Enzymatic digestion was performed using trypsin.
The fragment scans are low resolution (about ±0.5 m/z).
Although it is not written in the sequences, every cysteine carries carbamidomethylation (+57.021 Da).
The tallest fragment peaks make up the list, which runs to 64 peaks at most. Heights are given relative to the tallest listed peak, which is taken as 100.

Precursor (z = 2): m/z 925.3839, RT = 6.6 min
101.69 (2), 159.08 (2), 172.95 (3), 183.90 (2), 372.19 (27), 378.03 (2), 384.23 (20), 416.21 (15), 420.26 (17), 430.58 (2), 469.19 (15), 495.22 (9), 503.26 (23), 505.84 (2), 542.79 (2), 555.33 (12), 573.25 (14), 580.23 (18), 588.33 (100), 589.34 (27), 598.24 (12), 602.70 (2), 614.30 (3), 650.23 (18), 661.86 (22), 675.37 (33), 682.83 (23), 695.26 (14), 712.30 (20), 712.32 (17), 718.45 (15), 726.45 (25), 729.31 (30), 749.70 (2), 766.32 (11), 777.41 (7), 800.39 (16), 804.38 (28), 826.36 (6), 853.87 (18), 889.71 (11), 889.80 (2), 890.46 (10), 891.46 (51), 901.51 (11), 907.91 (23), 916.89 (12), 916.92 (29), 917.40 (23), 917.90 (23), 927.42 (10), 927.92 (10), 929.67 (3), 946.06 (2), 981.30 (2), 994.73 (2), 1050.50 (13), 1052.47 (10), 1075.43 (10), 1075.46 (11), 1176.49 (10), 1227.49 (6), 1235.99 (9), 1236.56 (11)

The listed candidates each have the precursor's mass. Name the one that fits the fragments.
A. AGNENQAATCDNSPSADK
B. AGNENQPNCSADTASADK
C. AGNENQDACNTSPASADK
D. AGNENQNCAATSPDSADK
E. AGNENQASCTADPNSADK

Choice C, AGNENQDACNTSPASADK. Ion types: b and y; matched: 8 for A, 7 for B, 13 for C, 8 for D and 7 for E.

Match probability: 99%
Matched peaks: b4 372.19 | y4 420.26 | b5-NH3 469.19 | y6 588.33 | y6 isotope 589.34 | b6 614.30 | y7 675.37 | y13++ 682.83 | b7-NH3 712.30 | b7 729.31 | b8 800.39 | y15++ 804.38 | y17++ 889.80 | y9 890.46 | y10 1050.50 | y12 1236.56